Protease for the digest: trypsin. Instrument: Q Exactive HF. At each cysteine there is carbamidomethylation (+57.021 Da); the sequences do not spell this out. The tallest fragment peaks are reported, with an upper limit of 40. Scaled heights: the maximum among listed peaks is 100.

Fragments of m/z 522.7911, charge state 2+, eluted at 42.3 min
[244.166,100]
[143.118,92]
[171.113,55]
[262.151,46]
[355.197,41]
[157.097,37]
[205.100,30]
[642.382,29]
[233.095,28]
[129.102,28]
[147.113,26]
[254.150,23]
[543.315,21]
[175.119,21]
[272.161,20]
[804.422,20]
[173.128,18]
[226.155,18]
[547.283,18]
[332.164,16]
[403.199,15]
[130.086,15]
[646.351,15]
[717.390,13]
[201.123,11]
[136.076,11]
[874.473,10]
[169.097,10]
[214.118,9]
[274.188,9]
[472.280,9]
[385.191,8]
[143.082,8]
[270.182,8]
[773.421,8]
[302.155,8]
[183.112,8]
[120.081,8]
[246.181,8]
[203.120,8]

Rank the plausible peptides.
AVTMVAVEPK
Match confidence: 0.99

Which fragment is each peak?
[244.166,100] y2
[143.118,92] a2
[171.113,55] b2
[262.151,46] ?
[355.197,41] y3-H2O
[157.097,37] ?
[205.100,30] internal TM-CO
[642.382,29] y6
[233.095,28] internal TM
[129.102,28] y1-H2O
[147.113,26] y1
[254.150,23] b3-H2O
[543.315,21] y5
[175.119,21] ?
[272.161,20] b3
[804.422,20] ?
[173.128,18] internal VT-CO
[226.155,18] y2-H2O
[547.283,18] ?
[332.164,16] internal VTM
[403.199,15] b4
[130.086,15] y1-NH3
[646.351,15] ?
[717.390,13] ?
[201.123,11] internal VT
[136.076,11] ?
[874.473,10] y8
[169.097,10] ?
[214.118,9] ?
[274.188,9] ?
[472.280,9] y4
[385.191,8] b4-H2O
[143.082,8] ?
[270.182,8] internal VAV
[773.421,8] y7
[302.155,8] internal MVA
[183.112,8] internal VT-H2O
[120.081,8] ?
[246.181,8] ?
[203.120,8] ?
Looks chimeric with: GALSAVVADSR (2+), giving 175.119 -> y1 | 262.151 -> y2 | 547.283 -> y5 | 646.351 -> y6 | 717.390 -> y7 | 804.422 -> y8